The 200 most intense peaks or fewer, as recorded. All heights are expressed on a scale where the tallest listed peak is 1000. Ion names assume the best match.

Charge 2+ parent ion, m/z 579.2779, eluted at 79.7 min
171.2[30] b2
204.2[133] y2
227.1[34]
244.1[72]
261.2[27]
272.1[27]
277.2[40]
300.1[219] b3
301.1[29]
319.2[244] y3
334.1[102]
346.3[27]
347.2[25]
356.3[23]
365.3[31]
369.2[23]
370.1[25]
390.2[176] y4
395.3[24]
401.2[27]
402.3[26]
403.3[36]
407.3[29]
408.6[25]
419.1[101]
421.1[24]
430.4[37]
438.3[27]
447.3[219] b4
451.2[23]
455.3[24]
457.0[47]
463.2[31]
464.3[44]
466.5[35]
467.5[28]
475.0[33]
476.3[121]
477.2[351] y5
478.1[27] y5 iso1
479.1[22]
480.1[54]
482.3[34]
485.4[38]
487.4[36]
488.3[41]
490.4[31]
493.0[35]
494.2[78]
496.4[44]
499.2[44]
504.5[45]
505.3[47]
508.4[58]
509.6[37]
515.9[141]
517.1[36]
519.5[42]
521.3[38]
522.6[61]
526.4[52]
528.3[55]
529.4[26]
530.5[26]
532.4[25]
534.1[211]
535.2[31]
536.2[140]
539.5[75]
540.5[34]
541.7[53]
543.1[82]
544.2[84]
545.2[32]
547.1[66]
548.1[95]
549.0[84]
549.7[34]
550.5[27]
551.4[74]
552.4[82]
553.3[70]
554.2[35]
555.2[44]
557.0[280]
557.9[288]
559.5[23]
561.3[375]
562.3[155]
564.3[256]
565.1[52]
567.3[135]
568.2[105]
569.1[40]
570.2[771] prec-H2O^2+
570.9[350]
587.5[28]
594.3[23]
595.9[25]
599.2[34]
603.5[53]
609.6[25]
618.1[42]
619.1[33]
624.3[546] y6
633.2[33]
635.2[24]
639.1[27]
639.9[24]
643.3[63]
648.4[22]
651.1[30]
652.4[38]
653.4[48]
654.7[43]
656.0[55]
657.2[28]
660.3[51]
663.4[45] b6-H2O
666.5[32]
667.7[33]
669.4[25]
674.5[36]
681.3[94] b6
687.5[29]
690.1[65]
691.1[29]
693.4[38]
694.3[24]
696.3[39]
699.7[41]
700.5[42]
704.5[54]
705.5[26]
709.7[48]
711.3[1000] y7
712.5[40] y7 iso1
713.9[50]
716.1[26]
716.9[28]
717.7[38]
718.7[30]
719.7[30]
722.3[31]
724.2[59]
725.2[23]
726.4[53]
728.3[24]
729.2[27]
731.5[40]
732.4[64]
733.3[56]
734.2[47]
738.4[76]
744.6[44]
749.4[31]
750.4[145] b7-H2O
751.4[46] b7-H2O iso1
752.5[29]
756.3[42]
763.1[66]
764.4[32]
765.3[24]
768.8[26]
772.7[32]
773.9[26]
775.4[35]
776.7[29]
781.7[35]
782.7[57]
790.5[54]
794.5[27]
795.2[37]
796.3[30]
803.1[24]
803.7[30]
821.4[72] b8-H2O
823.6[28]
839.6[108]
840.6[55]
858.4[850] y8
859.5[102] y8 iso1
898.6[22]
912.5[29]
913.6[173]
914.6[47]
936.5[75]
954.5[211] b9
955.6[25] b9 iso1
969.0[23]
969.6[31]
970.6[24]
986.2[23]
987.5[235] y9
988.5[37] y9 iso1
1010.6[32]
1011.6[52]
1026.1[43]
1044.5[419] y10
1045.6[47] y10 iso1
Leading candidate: IGEFSFSAN[+0.9840]GK
How sure: 0.99
Formula: C52H76N12O18; Calculated monoisotopic mass: 1156.5401 Da; Error: +1.0 ppm; Bonds covered: 9 of 10; Protein: Dihydrolipoyl dehydrogenase (acoL, O34324); Residues: 368-378; Observed mass: 1156.541 Da

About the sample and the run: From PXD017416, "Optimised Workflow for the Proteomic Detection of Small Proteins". The sample derives from Bacillus subtilis subsp. subtilis str. 168. Experimental condition: strain: 168 trp+; material: cells; extract: Lys-C digest; method: LTQ Orbitrap Elite, CID. Fragmentation method: CID. The fragment scans are low resolution (about ±0.5 m/z).